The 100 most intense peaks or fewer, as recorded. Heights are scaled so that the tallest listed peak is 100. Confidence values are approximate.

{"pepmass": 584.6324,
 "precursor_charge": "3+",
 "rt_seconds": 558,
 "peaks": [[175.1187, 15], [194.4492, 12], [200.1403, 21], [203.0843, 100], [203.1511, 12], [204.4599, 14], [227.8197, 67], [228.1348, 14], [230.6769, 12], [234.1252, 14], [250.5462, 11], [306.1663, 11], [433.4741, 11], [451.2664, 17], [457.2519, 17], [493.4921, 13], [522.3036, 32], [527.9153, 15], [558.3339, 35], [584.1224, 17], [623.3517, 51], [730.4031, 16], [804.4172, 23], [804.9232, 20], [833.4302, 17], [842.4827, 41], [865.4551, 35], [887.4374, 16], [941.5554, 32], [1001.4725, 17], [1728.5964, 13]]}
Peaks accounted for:
- 175.12: y_1 +R
- 451.27: y_3 +IY
- 522.30: y_4 +A
- 623.35: y_5 +T
- 865.46: y_8 +GGQ
- 804.42: y_15²⁺
- 457.25: b_5
- 306.17: b_7²⁺ +PG
- 887.44: b_9 +FE
- 1001.47: b_11 +GG
- 804.92: y_15²⁺ 13C
Best match: SGGVRPGFEGGQTAIYR [tentative]; or SGGVRPGFEGGQTALYR [tentative]
Precursor neutral mass: 1750.875 Da

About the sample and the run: Digestion enzyme: trypsin. The instrument in this experiment was Orbitrap Exploris 240.